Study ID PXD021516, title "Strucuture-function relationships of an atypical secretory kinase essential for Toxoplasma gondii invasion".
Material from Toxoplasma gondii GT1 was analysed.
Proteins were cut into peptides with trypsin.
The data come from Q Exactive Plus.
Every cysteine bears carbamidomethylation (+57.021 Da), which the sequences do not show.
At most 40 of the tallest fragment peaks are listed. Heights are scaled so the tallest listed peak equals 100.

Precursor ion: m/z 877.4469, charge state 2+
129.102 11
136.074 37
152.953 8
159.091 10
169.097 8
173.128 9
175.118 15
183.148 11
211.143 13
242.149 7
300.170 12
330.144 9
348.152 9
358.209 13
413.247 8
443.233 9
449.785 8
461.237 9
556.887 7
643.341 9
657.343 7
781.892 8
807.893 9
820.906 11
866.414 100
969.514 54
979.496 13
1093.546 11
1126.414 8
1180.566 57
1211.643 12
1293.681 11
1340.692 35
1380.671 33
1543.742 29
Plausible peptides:
#1 LPYSLSNLPSSFWSR [confident]
Modifications: none | Molecular formula: C82H120N20O23 | Theoretical neutral mass: 1752.8835 Da | Precursor error: -2.4 ppm | Explained intensity: 62% | Bonds covered: 9 of 14 | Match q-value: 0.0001 | Protein's organism: Toxoplasma gondii | Measured neutral mass: 1752.879 Da | Residues whose order the peaks leave open: P9-S14
Assignments: 136.074: imm(Y) | 159.091: imm(W) | 175.118: y1 | 183.148: a2 | 211.143: b2 | 330.144: PYS-H2O internal | 348.152: PYS internal | 443.233: b4-H2O | 461.237: b4 | 643.341: b6-H2O | 820.906: y14²⁺ | 866.414: y7 | 979.496: y8 | 1093.546: y9 | 1180.566: y10 | 1380.671: y12 | 1543.742: y13